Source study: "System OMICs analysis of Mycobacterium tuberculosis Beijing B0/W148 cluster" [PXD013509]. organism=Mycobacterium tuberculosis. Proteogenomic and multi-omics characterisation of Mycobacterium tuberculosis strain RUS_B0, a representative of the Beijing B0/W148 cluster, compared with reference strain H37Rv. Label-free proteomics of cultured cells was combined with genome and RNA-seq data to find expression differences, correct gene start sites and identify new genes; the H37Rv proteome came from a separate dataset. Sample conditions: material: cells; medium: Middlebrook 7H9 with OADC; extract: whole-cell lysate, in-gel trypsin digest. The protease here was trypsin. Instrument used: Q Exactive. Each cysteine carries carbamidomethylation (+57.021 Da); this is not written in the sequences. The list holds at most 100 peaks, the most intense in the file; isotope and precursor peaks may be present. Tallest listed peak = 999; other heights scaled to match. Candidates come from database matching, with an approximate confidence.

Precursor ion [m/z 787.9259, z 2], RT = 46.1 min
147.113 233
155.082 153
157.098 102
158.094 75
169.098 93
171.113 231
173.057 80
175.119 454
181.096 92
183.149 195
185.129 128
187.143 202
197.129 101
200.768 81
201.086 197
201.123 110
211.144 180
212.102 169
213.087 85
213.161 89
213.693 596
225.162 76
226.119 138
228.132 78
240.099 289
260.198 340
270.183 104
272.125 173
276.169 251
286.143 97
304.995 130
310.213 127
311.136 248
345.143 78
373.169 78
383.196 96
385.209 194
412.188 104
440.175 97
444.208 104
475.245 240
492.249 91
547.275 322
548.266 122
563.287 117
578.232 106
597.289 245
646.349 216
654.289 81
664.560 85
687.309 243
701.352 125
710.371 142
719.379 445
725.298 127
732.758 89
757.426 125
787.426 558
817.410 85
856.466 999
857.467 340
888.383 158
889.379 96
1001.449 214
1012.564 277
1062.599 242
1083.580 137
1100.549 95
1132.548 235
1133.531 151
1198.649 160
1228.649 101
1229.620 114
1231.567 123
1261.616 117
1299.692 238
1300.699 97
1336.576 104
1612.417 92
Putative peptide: KFTDAGVPIVGDDIK
Chance of being right: 99%
Could also be: none
PTMs: none
Calculated mass: 1573.8352 Da
Matched intensity: 37%
Backbone bonds with an ion: 9 of 14
Species: Mycobacterium tuberculosis
Observed mass: 1573.837 Da
Marked peaks:
y1 147.11
y2 260.20
y5 547.28
y6 646.35
y8 856.47
y10 1012.56
y12 1198.65
y13 1299.69
b2 276.17
b4 492.25
b5 563.29
b7 719.38
b7-H2O 701.35
int(IVG) 270.18
int(VGD) 272.13
int(VPI) 310.21
int(TDAG) 345.14
int(IVGD) 385.21
int(PIVGDD) 597.29
y8 13C 857.47
y13 13C 1300.70